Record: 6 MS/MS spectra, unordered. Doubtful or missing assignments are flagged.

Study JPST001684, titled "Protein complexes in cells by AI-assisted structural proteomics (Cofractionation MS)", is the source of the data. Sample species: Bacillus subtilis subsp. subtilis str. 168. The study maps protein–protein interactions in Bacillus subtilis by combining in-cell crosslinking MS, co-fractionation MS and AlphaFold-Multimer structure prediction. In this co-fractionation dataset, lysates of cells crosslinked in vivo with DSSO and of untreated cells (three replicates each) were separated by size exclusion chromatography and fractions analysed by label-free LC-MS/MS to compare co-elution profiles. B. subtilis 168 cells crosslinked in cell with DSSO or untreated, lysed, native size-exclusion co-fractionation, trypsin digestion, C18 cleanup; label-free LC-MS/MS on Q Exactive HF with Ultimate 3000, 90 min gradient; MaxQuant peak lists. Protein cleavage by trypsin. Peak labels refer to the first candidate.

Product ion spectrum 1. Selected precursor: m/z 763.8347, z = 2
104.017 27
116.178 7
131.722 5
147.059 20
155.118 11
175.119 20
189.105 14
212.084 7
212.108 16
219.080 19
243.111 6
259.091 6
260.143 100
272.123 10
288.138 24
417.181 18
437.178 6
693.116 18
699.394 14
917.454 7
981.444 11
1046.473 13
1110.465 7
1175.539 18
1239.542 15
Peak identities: y1 +R = 175.119, y3 +M[+15.9949]D = 437.178, y8 = 981.444, y10 +EE = 1239.542, b2 +C[+71.0371]L = 288.138, b3 +E = 417.181, y8-64 = 917.454, y10-64 = 1175.539, a1 = 147.059, a2 = 260.143, SM internal = 219.080, EE internal = 259.091
Call: C[+71.0371]LEESMNVIM[+15.9949]DR - 75%; alternatively C[+71.0371]LEESM[+15.9949]NVIMDR - 15%
The peaks do not settle the modification site.

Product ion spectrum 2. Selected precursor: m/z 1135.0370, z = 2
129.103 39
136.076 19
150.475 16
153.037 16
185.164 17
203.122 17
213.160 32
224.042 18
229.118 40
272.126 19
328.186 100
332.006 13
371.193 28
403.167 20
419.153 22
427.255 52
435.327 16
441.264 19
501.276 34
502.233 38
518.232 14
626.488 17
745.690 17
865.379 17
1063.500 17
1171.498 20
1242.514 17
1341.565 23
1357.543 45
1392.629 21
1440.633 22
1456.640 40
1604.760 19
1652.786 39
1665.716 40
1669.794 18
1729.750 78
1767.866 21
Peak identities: y4 = 501.276, y9 = 1171.498, y10 +A = 1242.514, y11 +D = 1357.543, y12 +V = 1456.640, y15 +VLV = 1767.866, b4 = 403.167, b5 +V = 502.233, y12-64 = 1392.629, a2 = 203.122, VDG internal = 272.126, VDGV internal = 371.193, LVVD internal = 427.255, immonium Y = 136.076
Call: MVDGVVLVVDAYEGC[+71.0371]M[+15.9949]PQTR - 90%

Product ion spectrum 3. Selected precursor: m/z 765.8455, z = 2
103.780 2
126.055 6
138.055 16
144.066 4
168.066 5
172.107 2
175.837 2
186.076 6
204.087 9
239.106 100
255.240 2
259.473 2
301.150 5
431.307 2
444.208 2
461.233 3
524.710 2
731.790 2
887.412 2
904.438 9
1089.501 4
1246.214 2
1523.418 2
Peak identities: nothing assigned
Call: unidentified

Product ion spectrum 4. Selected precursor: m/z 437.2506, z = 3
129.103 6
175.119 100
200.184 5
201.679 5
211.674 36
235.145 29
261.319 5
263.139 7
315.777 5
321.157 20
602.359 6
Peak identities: nothing assigned
Call: unassigned

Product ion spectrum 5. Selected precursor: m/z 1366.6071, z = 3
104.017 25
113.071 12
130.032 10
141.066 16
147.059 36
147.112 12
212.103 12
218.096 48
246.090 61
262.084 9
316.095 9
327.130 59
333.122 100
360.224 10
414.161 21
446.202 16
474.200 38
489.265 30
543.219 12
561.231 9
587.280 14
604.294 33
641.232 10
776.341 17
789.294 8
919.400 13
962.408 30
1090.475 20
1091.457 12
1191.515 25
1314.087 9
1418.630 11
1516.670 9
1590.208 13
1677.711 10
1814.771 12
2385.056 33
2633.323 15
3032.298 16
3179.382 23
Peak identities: y1 +K = 147.112, y3 +NV = 360.224, y4 +E = 489.265, y5 +D = 604.294, y7 +GD = 776.341, y9 +GE = 962.408, y11 +GA = 1090.475, y12 +T = 1191.515, y14 +NL = 1418.630, y17 +SGD = 1677.711, y18 +H = 1814.771, y25 = 2385.056, y27^2 +LE = 1314.087, y30 +YNQ = 3032.298, y30^2 = 1516.670, y31 +F = 3179.382, y31^2 = 1590.208, b2 +C[+71.0371]A = 246.090, b3 +S = 333.122, b8 = 919.400, b6-18 = 641.232, b7-17 = 789.294, a1 = 147.059, a2 = 218.096, PN internal = 212.103, PND internal = 327.130, SPND internal = 414.161, PNDF internal = 474.200, PNDFI internal = 587.280
Call: C[+71.0371]ASPNDFIFYNQLEGGNGSVVHSGDNLTGAGEGDDENVK - 90%

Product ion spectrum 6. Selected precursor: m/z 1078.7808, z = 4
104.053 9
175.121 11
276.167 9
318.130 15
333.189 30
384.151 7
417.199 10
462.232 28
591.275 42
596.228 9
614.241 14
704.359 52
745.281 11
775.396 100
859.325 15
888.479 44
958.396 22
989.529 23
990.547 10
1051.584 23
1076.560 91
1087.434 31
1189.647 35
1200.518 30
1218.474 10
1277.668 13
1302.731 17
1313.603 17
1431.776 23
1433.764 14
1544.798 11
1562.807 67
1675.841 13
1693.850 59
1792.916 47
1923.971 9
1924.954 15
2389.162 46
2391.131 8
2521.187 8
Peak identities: y1 +R = 175.121, y2 +T = 276.167, y3 +G = 333.189, y4 +E = 462.232, y5 +E = 591.275, y6 +I = 704.359, y7 +A = 775.396, y8 +I = 888.479, y9 +T = 989.529, y10 +S = 1076.560, y11 +I = 1189.647, y12 +L = 1302.731, y13 +E = 1431.776, y22 = 2389.162, b3 +TTD = 318.130, b4 +V = 417.199, b10 = 1051.584, b12 +PE = 1277.668, b14 +GV = 1433.764, b15 +E = 1562.807, b16 +M = 1693.850, b17 +V = 1792.916, b18 +M = 1923.971, b15-18 = 1544.798, b16-18 = 1675.841, b23-17 = 2391.131, PGDN internal = 384.151, PGDNTE internal = 614.241, immonium M = 104.053
Call: TTDVTGIIHLPEGVEMVMPGDNTEMNVELISTIAIEEGTR - 99%
Modified residues: none | Theoretical neutral mass: 4311.0960 Da | Precursor mass error: -0.5 ppm